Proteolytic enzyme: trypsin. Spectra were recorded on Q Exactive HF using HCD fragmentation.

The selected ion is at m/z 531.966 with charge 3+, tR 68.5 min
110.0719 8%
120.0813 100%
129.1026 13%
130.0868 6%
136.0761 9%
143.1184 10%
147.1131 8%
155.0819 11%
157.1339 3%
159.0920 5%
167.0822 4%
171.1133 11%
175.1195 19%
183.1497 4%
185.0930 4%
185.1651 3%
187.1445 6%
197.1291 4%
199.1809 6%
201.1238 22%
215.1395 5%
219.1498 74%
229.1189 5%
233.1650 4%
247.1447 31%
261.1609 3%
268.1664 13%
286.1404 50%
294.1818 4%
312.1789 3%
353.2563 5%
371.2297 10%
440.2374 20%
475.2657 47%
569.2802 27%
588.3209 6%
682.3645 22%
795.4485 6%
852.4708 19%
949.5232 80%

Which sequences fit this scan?
  FVVADIPGLIEGAHR - secure

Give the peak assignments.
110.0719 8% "immonium H"
120.0813 100% "immonium F"
129.1026 13% "unassigned"
130.0868 6% "unassigned"
136.0761 9% "unassigned"
143.1184 10% "internal-VA-CO"
147.1131 8% "unassigned"
155.0819 11% "internal-PG"
157.1339 3% "unassigned"
159.0920 5% "unassigned"
167.0822 4% "unassigned"
171.1133 11% "internal-VA"
175.1195 19% "y1"
183.1497 4% "unassigned"
185.0930 4% "unassigned"
185.1651 3% "unassigned"
187.1445 6% "unassigned"
197.1291 4% "unassigned"
199.1809 6% "unassigned"
201.1238 22% "internal-DI-CO"
215.1395 5% "unassigned"
219.1498 74% "a2"
229.1189 5% "internal-DI"
233.1650 4% "unassigned"
247.1447 31% "b2"
261.1609 3% "unassigned"
268.1664 13% "internal-IPG"
286.1404 50% "internal-VAD"
294.1818 4% "unassigned"
312.1789 3% "y2"
353.2563 5% "unassigned"
371.2297 10% "unassigned"
440.2374 20% "y4"
475.2657 47% "y9++"
569.2802 27% "y5"
588.3209 6% "unassigned"
682.3645 22% "y6"
795.4485 6% "y7"
852.4708 19% "y8"
949.5232 80% "y9"

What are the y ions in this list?
y1, y2, y4, y5, y6, y7, y8 and y9.

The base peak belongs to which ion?
Assignment for m/z 120.0813: immonium F, i.e. the immonium ion of phenylalanine.

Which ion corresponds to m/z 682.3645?
The ion observed at m/z 682.3645 is y6. It represents the last 6 residues (IEGAHR), charge 1+.

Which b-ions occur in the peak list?
b2.